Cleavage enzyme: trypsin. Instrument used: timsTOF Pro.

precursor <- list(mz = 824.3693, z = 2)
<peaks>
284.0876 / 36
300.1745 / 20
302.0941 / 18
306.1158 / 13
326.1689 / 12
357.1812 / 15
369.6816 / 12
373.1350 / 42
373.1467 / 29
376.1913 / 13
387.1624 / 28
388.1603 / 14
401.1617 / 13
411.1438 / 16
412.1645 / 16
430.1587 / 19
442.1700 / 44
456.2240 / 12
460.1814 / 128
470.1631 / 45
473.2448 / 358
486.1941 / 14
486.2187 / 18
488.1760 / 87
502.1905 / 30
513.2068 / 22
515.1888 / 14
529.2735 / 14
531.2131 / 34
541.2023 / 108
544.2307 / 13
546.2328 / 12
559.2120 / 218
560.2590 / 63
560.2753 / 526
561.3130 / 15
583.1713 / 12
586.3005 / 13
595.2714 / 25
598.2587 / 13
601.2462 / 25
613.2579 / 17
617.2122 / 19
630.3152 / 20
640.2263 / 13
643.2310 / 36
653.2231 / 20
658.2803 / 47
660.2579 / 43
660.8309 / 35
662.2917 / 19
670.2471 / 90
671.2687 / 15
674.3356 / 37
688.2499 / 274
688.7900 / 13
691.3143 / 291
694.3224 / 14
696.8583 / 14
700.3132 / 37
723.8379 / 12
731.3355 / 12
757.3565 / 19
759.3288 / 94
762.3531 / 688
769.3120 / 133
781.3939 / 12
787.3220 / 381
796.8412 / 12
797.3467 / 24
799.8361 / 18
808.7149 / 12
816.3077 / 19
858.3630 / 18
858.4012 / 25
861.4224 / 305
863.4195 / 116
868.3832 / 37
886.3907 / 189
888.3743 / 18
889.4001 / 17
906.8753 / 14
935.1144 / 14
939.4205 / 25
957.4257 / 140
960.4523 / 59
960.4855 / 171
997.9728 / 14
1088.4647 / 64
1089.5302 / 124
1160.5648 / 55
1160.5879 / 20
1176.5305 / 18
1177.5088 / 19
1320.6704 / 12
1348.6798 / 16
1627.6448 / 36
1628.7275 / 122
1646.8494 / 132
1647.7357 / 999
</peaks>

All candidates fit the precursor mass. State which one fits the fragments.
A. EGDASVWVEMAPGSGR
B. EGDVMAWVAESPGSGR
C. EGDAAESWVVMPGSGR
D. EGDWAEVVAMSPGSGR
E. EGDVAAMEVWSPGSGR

EGDWAEVVAMSPGSGR, listed as D. In terms of matched b and y ions, the counts are 6 for A, 8 for B, 6 for C, 18 for D and 8 for E.

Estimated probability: 0.99
Interpreted peaks:
284.09  b(3)-H2O
302.09  b(3)
373.15  int DWA
376.19  y(4)
387.16  int WAE
460.18  a(4)
470.16  b(4)-H2O
473.24  y(5)
488.18  b(4)
502.19  int DWAE
531.21  a(5)
541.20  b(5)-H2O
559.21  b(5)
560.28  y(6)
660.26  a(6)
670.25  b(6)-H2O
688.25  b(6)
691.31  y(7)
731.34  y(14) 2+
759.33  a(7)
762.35  y(8)
769.31  b(7)-H2O
787.32  b(7)
861.42  y(9)
868.38  b(8)-H2O
886.39  b(8)
939.42  b(9)-H2O
957.43  b(9)
960.49  y(10)
1088.46  b(10)
1089.53  y(11)
1160.56  y(12)
1647.74  prec